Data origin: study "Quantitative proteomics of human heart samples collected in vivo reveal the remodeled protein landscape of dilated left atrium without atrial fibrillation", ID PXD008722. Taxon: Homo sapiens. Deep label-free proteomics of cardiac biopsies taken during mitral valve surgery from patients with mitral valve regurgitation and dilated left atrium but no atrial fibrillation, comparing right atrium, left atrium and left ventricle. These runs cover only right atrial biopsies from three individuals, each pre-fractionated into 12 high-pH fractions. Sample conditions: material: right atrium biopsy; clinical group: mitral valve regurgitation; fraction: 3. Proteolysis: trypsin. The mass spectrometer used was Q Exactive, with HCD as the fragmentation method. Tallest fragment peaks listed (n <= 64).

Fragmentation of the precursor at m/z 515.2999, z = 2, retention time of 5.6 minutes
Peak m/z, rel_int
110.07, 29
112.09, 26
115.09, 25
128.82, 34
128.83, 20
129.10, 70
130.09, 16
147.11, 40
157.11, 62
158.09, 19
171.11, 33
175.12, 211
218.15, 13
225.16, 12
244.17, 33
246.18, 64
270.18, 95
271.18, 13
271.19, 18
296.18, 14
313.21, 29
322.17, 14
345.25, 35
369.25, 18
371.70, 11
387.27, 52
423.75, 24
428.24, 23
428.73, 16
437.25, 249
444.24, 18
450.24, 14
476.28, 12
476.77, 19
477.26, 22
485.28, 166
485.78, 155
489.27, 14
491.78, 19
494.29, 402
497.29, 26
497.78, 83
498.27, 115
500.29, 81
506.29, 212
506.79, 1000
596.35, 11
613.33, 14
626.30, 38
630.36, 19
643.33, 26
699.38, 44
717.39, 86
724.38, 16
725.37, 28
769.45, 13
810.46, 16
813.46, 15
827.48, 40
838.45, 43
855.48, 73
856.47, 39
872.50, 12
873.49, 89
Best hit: RRSNEVLR (firm)
Molecular formula: C41H76N18O13; Backbone bonds with an ion: 6 of 7; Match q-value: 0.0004; Order taken from the database: N4-E5
Marked peaks: y1 +R 175.12 | y3 +VL 387.27 | y5 +NE 630.36 | y6 +S 717.39 | y7 +R 873.49 | y7^2 437.25 | b2 +RR 313.21 | b5 +SNE 643.33 | b5^2 322.17 | b6^2 +V 371.70 | b7 +L 855.48 | b7^2 428.24 | y1-H2O 157.11 | y1-NH3 158.09 | y2-NH3 271.18 | y5-NH3 613.33 | y6-H2O 699.38 | y7-NH3 856.47 | y7-NH3^2 428.73 | b2-NH3 296.18 | b5-NH3 626.30 | b6-NH3 725.37 | b7-NH3 838.45 | a7 827.48 | precursor-H2O^2 506.29 | precursor-NH3^2 506.79 | R-NH3 immonium 112.09